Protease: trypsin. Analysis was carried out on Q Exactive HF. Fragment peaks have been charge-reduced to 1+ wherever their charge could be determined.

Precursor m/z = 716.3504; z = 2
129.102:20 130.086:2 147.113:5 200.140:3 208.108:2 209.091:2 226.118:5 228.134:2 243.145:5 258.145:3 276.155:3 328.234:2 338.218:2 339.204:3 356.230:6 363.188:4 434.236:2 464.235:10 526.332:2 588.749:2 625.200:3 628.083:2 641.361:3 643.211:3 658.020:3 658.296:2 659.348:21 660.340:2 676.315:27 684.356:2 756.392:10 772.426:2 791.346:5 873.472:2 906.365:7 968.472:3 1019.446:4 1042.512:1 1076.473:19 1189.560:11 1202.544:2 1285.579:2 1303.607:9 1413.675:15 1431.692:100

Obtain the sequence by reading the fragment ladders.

The precursor appears at m/z 716.3504 with charge 2+; its neutral mass is 1430.686 Da.

y series, read from the C-terminus, starting from water plus a proton (19.018):
y1 147.113: +128.095 = K
y2 276.155: +129.042 = E
y3 363.188: +87.033 = S
y4 464.235: +101.047 = T
y6 676.315: +212.080 = perhaps D + P (order unknown)
y7 791.346: +115.031 = D
y8 906.365: +115.019 = D
y9 1019.446: +113.081 = L/I
y10 1076.473: +57.027 = G
y11 1189.560: +113.087 = L/I
y12 1303.607: +114.047 = N
Beyond the last y ion, up to the whole peptide (MH+): 128.09 = K

b ions read from the N-terminal end; the starting point is a proton (1.007):
b2 243.145: +242.138 = perhaps E + L/I, or K + N (order unknown)
b3 356.230: +113.085 = L/I
b5 526.332: +170.102 = perhaps A + V, or G + L/I (order unknown)
b6 641.361: +115.029 = D
b7 756.392: +115.031 = D
b9 968.472: +212.080 = perhaps D + P (order unknown)
b? 1285.579: +317.107 = perhaps M + W (order unknown)
Mass difference, last b ion to MH+ minus H2O: 128.10 = K

Result: KNLGLDD[212.080 Da]TSEK, incomplete where a mass is shown. Leu and Ile weigh the same, so both are written L.

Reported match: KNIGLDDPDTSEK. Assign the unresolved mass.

Gap 212.080 -> PD (212.080)
The whole peptide comes to 1430.689 Da, against 1430.686 measured.

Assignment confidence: 99%
Labelled peaks: 147.113 (y1) | 276.155 (y2) | 363.188 (y3) | 464.235 (y4) | 676.315 (y6) | 791.346 (y7) | 906.365 (y8) | 1019.446 (y9) | 1076.473 (y10) | 1189.560 (y11) | 1303.607 (y12) | 243.145 (b2) | 356.230 (b3) | 526.332 (b5) | 641.361 (b6) | 756.392 (b7) | 968.472 (b9) | 1285.579 (b12) | 129.102 (y1-H2O) | 130.086 (y1-NH3) | 258.145 (y2-H2O) | 658.296 (y6-H2O) | 226.118 (b2-NH3) | 338.218 (b3-H2O) | 339.204 (b3-NH3) | 328.234 (a3) | 1431.692 (parent) | 200.140 (int. NI-CO) | 228.134 (int. NI)